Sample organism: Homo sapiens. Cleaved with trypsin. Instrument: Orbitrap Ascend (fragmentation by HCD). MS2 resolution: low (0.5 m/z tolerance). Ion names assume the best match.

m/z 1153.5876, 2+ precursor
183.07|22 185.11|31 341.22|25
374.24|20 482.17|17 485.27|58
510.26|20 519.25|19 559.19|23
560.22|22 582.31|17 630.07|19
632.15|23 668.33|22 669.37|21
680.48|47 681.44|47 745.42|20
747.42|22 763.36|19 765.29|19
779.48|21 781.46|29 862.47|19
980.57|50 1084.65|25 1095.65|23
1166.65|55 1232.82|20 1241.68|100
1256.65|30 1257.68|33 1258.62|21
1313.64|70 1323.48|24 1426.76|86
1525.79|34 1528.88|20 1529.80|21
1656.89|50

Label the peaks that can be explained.
  185.11 y1
  519.25 b6-H2O
  680.48 y6
  763.36 b8-H2O
  781.46 y7 or b8
  862.47 b9-H2O
  980.57 y9
  1095.65 y10
  1166.65 y11
  1313.64 y12
  1426.76 y13
  1525.79 y14 or b15
  1656.89 y15

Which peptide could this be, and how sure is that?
{"GAGSYTIMVLFADQATPTSPIR[+10.0083]": 0.99}

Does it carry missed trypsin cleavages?
Zero missed sites.

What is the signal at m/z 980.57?
Peak at m/z 980.57, assigned y9: the last 9 residues (QATPTSPIR), charge 1+.

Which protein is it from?
Filamin-A (FLNA, P21333), residues 842 to 863.

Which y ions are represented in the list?
y1, y6, y9, y10, y11, y12, y13 and y15.